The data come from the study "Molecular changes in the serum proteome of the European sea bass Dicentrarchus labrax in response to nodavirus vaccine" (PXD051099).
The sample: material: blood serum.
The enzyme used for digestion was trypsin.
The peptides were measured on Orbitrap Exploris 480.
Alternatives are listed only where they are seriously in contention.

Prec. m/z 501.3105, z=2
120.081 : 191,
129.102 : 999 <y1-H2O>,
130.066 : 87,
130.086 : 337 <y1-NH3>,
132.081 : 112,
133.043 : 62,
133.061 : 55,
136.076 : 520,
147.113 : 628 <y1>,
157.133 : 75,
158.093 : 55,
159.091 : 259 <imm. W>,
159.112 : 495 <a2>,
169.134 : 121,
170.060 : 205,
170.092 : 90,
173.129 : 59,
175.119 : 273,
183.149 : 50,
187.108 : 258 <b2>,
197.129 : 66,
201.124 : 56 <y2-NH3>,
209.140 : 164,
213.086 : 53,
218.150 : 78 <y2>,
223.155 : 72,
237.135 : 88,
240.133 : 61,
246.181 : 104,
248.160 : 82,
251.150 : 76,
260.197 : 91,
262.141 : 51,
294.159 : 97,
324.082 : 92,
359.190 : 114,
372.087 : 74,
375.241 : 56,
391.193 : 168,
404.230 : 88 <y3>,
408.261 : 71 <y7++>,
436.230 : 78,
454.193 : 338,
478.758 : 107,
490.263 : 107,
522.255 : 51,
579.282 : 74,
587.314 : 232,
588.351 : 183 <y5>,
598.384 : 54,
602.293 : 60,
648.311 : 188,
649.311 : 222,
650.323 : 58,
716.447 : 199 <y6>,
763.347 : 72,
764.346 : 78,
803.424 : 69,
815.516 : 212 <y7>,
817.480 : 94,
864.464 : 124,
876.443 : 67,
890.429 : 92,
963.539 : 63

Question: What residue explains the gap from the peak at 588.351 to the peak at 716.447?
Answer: The step is 128.096; lysine (K) has residue mass 128.095 and matches it.

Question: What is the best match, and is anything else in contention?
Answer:
  SVVKAIWAK, firm, 99%

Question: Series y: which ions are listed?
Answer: y1, y2, y3, y5, y6 and y7.

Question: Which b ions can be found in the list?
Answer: b2.

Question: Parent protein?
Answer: Globin domain-containing protein (LOC127357144, A0A8P4KR17), residues 23 to 31.

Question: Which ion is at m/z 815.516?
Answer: The peak at m/z 815.516 is the ion y7, which here means the last 7 residues (VKAIWAK), charge 1+.